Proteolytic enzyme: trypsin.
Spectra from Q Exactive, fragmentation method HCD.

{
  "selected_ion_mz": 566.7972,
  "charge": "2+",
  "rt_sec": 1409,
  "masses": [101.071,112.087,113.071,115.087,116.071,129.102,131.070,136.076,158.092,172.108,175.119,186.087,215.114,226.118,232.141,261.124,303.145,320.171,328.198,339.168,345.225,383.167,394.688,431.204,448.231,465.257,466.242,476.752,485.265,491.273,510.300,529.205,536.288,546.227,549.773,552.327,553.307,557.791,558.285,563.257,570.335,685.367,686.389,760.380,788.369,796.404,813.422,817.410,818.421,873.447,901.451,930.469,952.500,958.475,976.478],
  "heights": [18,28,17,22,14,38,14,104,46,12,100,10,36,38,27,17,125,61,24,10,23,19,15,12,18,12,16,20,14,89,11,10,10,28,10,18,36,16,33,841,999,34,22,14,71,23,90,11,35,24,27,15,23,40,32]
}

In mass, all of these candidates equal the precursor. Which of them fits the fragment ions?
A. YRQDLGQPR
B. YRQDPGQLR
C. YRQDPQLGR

YRQDPQLGR, listed as C.

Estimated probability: 0.99
Identified fragments: [(175.119, "y1 +R"), (232.141, "y2 +G"), (345.225, "y3 +L"), (570.335, "y5 +PQ"), (685.367, "y6 +D"), (813.422, "y7 +Q"), (485.265, "y8 2+ +R"), (320.171, "b2 +YR"), (448.231, "b3 +Q"), (563.257, "b4 +D"), (788.369, "b6 +PQ"), (394.688, "b6 2+"), (901.451, "b7 +L"), (958.475, "b8 +G"), (158.092, "y1-NH3"), (215.114, "y2-NH3"), (328.198, "y3-NH3"), (553.307, "y5-NH3"), (952.500, "y8-NH3"), (476.752, "y8-NH3 2+"), (303.145, "b2-NH3"), (431.204, "b3-NH3"), (546.227, "b4-NH3"), (557.791, "p-H2O 2+"), (558.285, "p-NH3 2+"), (226.118, "PQ internal"), (101.071, "Q immonium"), (112.087, "R-NH3 immonium"), (136.076, "Y immonium")]